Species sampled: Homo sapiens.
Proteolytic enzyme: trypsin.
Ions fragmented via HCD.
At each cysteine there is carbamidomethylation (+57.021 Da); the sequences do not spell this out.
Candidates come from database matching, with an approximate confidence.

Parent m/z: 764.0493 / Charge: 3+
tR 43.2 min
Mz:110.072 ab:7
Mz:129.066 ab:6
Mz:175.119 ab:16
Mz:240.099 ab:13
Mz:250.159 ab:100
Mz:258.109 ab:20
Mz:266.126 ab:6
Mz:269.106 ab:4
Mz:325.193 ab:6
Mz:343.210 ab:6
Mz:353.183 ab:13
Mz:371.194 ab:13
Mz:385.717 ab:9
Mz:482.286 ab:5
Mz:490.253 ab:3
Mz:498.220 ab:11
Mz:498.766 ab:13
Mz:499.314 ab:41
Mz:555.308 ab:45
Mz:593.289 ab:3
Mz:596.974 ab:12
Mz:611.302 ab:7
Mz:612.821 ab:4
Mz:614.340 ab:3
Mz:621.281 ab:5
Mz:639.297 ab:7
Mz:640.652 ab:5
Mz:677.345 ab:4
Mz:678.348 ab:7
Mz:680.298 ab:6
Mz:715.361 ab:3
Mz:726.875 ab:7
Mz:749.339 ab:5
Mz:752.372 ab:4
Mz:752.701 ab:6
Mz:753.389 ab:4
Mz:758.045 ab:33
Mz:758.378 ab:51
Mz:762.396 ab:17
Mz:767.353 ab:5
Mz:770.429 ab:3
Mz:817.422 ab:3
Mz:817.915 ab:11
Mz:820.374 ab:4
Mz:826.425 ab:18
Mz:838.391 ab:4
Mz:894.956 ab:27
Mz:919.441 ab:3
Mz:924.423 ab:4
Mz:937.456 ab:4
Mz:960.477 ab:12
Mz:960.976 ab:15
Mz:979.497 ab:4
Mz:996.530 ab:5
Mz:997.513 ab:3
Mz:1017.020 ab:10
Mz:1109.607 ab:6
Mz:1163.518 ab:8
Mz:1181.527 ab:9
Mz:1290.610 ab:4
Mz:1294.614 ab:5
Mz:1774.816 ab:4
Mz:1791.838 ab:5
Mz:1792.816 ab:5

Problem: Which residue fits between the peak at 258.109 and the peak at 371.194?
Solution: Difference 113.085, in line with leucine or isoleucine (L/I) (residue mass 113.084).

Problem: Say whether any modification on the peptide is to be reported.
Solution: No, there is none to report.

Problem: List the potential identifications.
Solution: EQLMHQAVEDLPEGVDPARR 0.99

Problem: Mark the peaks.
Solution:
y4++: 250.159
parent-NH3+++: 758.378
y10++: 555.308
y4: 499.314
parent-H2O+++: 758.045
y16++: 894.956
b2: 258.109
y15++: 826.425
y14++: 762.396
y1: 175.119
y17++ isotope: 960.976
y9++: 498.766
b2-H2O: 240.099
b3-H2O: 353.183
b3: 371.194
y17++: 960.477
y15-NH3++: 817.915
internal PEGVD: 498.220
y18++: 1017.020
y7++: 385.717
b10: 1181.527
b10-H2O: 1163.518
y18+++: 678.348
a5: 611.302
y13++: 726.875
immonium H: 110.072
b5: 639.297
internal HQ: 266.126
y10: 1109.607
b11: 1294.614
b16: 1791.838
y4-NH3: 482.286
y9: 996.530
b6: 767.353
b5-H2O: 621.281
b6-H2O: 749.339
y17+++: 640.652
y11++: 612.821
y12++: 677.345
b16-NH3: 1774.816
internal MH: 269.106
b8: 937.456
y9-NH3: 979.497
b7-H2O: 820.374
b7: 838.391
y7: 770.429
y15-H2O++: 817.422
y9-NH3++: 490.253
b8-H2O: 919.441
y5: 614.340